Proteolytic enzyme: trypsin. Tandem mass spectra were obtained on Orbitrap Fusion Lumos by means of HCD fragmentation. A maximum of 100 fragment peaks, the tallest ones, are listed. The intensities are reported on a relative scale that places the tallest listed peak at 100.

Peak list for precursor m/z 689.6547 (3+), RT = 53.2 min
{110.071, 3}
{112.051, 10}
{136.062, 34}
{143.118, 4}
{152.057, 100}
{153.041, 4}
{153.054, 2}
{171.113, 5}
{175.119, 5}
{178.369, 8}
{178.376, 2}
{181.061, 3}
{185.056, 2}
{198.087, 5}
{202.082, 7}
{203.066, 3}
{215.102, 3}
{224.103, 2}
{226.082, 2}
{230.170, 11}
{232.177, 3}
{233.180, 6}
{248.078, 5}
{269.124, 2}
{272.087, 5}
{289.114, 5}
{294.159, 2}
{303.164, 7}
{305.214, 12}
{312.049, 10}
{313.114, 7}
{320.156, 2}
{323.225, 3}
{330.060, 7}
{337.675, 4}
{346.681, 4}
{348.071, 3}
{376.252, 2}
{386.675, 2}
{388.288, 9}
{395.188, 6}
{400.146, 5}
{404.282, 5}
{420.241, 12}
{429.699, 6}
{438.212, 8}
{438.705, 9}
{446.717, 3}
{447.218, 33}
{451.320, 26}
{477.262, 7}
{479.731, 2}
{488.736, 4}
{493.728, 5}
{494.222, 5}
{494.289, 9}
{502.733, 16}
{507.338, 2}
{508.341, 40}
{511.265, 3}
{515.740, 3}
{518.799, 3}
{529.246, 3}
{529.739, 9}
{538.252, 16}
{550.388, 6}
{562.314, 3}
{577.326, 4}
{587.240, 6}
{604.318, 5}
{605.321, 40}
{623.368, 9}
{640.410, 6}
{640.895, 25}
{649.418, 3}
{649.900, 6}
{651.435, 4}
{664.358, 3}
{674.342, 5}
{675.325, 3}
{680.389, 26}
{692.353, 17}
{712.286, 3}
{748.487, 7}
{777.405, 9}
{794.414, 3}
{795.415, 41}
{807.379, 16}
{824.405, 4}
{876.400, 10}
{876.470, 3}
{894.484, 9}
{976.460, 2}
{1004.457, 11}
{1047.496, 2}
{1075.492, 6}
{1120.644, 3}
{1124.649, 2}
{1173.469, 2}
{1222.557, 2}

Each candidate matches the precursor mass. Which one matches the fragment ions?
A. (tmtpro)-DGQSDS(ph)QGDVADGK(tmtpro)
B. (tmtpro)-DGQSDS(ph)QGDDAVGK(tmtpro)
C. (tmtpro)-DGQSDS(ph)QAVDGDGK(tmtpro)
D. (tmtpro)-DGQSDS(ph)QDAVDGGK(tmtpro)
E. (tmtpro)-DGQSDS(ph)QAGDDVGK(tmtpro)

C

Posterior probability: 99%
Marked peaks: 451.320 is y1, 508.341 is y2, 623.368 is y3, 680.389 is y4, 795.415 is y5, 894.484 is y6, 420.241 is b1, 477.262 is b2, 605.321 is b3, 692.353 is b4, 807.379 is b5, 1173.469 is b8, 777.405 is y5-H2O, 876.470 is y6-H2O, 674.342 is b4-H2O, 675.325 is b4-NH3, 876.400 is b6-H3PO4, 1004.457 is b7-H3PO4, 1075.492 is b8-H3PO4, 577.326 is a3, 664.358 is a4, 305.214 is cleaved tag